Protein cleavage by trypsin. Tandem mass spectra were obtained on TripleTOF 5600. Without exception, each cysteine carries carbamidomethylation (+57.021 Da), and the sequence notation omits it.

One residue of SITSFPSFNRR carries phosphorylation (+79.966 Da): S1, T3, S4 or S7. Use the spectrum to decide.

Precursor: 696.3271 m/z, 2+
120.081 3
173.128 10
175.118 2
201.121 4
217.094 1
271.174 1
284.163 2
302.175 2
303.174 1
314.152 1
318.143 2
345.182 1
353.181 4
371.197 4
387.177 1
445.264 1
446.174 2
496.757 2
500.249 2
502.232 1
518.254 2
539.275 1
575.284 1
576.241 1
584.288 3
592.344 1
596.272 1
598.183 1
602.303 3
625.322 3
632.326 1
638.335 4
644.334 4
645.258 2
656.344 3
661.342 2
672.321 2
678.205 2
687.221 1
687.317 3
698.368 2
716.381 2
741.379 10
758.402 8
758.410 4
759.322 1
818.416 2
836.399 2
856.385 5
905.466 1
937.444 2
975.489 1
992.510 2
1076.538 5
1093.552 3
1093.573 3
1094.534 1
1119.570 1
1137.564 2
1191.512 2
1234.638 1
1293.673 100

Putting the modification on S7 matches y7²⁺ at 502.232, y5 at 759.322 and y6 at 856.385; putting it on S4 does not. The modification must be on S7, not on T3, to fit b3 at 302.175, y5 at 759.322 and y6 at 856.385. S7 accounts for b2 at 201.121, y6 at 856.385 and y9 at 1191.512, which S1 cannot do. Localized to S7: SITSFPS(ph)FNRR.

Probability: 99%
Interpreted peaks:
a2 173.128
y6-H3PO4 758.402
y6 856.385
b4-H2O 371.197
b2 201.121
y9-H3PO4 1093.552
immonium F 120.081
parent-H2O²⁺ 687.317
y1 175.118
y8-H3PO4²⁺ 496.757
y8-H3PO4 992.510
b3-H2O 284.163
y9 1191.512
b3 302.175
b5-H2O 518.254
y5-H3PO4 661.342
y5 759.322
y3 445.264
y7-H3PO4 905.466
b10-H3PO4 1119.570
y7²⁺ 502.232
y9²⁺ 596.272